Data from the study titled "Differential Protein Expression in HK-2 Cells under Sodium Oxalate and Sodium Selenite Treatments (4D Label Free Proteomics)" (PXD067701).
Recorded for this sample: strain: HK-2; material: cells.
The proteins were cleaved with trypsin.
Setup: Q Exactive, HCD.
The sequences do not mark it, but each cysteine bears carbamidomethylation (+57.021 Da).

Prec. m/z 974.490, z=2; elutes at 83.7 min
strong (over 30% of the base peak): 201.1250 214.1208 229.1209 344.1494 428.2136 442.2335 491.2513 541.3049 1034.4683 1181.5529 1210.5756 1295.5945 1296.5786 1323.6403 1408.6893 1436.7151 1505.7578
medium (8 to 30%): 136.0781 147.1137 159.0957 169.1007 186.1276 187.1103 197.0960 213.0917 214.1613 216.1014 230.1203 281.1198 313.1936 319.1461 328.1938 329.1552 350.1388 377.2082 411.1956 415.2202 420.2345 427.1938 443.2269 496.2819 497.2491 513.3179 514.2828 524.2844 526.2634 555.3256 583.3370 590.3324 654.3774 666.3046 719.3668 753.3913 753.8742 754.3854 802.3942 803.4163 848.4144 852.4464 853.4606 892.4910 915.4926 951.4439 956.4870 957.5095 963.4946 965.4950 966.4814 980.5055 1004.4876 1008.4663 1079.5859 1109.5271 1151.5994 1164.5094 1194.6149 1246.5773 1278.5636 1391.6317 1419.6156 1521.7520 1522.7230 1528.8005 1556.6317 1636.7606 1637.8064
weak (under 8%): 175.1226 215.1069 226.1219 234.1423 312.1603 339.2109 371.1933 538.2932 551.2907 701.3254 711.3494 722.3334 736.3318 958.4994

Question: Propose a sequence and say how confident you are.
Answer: DIDVPDVDVQGPDWHLK [secure, 99%]

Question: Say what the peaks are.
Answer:
y1: 147.11
immonium W: 159.10
a2: 201.13
b2: 229.12
int(DVP): 312.16
b3: 344.15
int(VDVQ): 442.23
y4: 583.34
y7: 852.45
y8: 980.51
y9: 1079.59
y10: 1194.61
y12: 1408.69
y13: 1505.76

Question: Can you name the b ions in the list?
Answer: b2 and b3.

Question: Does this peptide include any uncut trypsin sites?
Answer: There are none.

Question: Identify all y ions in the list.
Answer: y1, y4, y7, y8, y9, y10, y12 and y13.

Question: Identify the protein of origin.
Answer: Neuroblast differentiation-associated protein AHNAK (AHNAK, Q09666), residues 4171 to 4187.